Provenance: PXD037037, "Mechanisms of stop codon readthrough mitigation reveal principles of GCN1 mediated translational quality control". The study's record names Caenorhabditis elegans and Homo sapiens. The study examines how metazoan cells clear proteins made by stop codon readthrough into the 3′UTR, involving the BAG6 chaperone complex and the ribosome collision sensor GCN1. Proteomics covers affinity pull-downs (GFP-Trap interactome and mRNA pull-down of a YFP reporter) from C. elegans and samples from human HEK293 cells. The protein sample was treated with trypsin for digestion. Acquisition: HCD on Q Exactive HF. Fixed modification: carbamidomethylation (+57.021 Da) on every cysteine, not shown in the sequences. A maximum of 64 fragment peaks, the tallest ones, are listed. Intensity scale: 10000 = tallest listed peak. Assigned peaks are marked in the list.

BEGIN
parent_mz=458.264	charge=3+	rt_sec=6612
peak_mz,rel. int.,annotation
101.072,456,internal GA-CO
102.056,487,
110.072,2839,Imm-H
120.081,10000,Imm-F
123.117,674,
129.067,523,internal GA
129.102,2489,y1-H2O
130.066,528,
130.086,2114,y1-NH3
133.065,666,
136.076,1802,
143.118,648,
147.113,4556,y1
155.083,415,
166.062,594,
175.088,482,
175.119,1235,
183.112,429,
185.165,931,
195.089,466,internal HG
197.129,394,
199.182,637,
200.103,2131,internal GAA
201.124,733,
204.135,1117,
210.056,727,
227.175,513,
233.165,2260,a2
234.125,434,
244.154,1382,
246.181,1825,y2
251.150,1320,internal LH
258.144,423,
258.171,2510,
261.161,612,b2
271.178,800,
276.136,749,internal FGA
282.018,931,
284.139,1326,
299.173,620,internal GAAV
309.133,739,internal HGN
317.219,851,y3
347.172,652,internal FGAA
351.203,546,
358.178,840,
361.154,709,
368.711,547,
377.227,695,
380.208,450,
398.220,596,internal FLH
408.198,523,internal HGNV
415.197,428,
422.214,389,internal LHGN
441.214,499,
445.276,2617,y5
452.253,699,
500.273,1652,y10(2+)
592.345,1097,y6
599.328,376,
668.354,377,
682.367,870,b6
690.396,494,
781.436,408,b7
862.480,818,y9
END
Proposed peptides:
#1 LFLHGNVFGAAVK, probability 99%
Elemental formula: C66H101N17O15 | Intensity explained: 62% | Backbone bonds with an ion: 9 of 12 | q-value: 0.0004 | Source protein: Acyl-coenzyme A oxidase acox-3 (acox-3, Q20992) | Position in protein: 103-115 | Observed mass: 1371.770 Da